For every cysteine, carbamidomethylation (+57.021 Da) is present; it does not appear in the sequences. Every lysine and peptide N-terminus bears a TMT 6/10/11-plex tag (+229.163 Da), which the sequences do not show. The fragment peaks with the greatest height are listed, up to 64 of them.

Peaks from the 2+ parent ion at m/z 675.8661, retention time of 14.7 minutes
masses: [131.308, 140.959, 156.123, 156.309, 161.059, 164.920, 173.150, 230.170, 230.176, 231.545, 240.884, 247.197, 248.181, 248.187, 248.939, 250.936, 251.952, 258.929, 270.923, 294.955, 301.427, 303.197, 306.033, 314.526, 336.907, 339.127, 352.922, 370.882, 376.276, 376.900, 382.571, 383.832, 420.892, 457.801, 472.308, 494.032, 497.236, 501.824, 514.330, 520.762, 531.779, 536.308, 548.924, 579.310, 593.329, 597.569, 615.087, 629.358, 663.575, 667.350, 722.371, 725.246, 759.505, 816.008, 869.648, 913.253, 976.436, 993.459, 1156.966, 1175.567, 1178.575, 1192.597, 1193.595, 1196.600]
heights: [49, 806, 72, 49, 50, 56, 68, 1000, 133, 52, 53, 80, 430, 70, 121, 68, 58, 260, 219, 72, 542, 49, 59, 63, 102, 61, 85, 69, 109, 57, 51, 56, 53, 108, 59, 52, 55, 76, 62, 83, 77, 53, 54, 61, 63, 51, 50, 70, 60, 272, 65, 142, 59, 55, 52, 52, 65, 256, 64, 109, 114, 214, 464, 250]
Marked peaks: 376.28 is y1+; 536.31 is y2+; 593.33 is y3+; 722.37 is y4+; 514.33 is b3+; 629.36 is b4+; 667.35 is parent-NH3++; 230.17 is intact tag
Rank 1: AGRDEGCK
Match confidence: probable, 90%
Not ruled out: -
Mods: only the fixed ones
Molecular formula: C49[13C]8H97N15[15N]2O18S
Calculated mass: 1349.7127 Da
Precursor error: +3.6 ppm
Matched intensity: 20%
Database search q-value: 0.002

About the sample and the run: Source species: Mus musculus. The sample: run type: fraction series; material: hippocampus; time: 12 months of age; extract: RIPA-insoluble fraction (8 M urea, 2% SDS); tmt mix: wild type and N40K transgenic; fraction: 29. The protease here was trypsin. Instrument: Q Exactive HF; fragmentation: HCD.